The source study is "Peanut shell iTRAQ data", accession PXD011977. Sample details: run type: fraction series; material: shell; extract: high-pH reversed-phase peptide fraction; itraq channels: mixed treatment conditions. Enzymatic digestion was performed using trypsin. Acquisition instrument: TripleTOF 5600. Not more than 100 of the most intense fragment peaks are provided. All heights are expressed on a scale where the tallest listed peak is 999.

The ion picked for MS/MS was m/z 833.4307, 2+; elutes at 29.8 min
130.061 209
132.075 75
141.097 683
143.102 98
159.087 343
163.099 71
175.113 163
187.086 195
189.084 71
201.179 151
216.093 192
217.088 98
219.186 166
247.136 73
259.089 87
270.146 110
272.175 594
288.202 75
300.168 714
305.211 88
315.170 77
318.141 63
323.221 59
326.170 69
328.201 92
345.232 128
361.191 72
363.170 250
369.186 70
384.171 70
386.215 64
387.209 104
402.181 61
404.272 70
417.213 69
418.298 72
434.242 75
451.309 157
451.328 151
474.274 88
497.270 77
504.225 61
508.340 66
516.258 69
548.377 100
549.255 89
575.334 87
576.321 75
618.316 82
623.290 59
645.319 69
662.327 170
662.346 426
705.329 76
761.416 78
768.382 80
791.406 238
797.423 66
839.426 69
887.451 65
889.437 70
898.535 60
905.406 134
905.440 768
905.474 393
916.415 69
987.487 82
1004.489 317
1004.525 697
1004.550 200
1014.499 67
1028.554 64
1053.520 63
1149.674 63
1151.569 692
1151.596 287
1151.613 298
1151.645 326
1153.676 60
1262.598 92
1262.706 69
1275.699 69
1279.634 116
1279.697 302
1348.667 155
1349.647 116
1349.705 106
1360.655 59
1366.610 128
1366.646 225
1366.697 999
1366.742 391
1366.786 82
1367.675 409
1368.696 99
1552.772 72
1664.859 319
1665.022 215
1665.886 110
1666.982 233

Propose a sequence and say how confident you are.
* IWSQFVNESTEGLR: secure, 99%

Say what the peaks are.
905.440 [y8], 300.168 [b2], 1151.569 [y10], 272.175 [a2], 662.346 [y6], 1004.489 [b8], 1366.646 [y12], 662.327 [b5], 1348.667 [y12-H2O], 1279.634 [y11], 1349.647 [y12-NH3], 387.209 [b3], 1262.598 [y11-NH3], 328.201 [y3-NH3], 474.274 [y4], 987.487 [y9-NH3], 288.202 [y2], 369.186 [b3-H2O], 645.319 [y6-NH3]

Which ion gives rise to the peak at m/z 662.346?
m/z: 662.346 | Ion: y6 | Description: the last 6 residues (STEGLR), charge 1+

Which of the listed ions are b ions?
b2, b3, b5 and b8.